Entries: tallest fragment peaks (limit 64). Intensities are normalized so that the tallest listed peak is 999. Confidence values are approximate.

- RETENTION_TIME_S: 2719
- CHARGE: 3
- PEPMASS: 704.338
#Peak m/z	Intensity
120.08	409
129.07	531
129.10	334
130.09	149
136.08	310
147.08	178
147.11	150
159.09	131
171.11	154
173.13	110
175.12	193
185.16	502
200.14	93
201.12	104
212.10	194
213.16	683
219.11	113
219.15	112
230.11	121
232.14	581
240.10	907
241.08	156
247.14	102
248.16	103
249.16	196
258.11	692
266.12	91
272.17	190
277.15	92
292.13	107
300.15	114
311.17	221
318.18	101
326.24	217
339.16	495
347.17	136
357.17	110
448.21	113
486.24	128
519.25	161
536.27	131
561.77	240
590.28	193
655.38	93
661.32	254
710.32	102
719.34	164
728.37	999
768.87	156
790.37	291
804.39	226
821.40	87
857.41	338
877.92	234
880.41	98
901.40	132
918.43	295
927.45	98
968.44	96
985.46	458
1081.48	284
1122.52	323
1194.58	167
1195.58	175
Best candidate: EQVFAVDSLHQEPGSSQPR
Confidence in the match: 0.99
Modified residues: none
Chemical formula: C90H139N27O32
Calculated monoisotopic mass: 2110.0079 Da
Backbone bonds with an ion: 11 of 18
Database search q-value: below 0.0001
Protein: DNA polymerase subunit gamma-2 (Polg2, Q9QZM2)
Location: 97-115
Taxon: Mus musculus
Residues whose order the peaks leave open: E1-Q2, D7-L9, P13-Q17
Peak labels: {"175.12": "y1", "272.17": "y2", "728.37": "y7", "857.41": "y8", "985.46": "y9", "1122.52": "y10", "561.77": "y10++", "719.34": "y13++", "768.87": "y14++", "804.39": "y15++", "877.92": "y16++", "927.45": "y17++", "258.11": "b2", "357.17": "b3", "968.44": "y9-NH3", "240.10": "b2-H2O", "241.08": "b2-NH3", "339.16": "b3-H2O", "486.24": "b4-H2O", "230.11": "a2", "171.11": "int. AV", "173.13": "int. SL-CO", "201.12": "int. SL", "219.11": "int. FA", "219.15": "int. VF-CO", "247.14": "int. VF", "266.12": "int. HQ", "318.18": "int. VFA", "120.08": "imm. F"}

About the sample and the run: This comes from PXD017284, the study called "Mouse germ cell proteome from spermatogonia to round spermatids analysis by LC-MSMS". The analysed material came from Mus musculus. Sample details: material: male germ cells; fraction: fraction 1. Cleavage enzyme: trypsin. Which instrument and fragmentation? Q Exactive HF and HCD.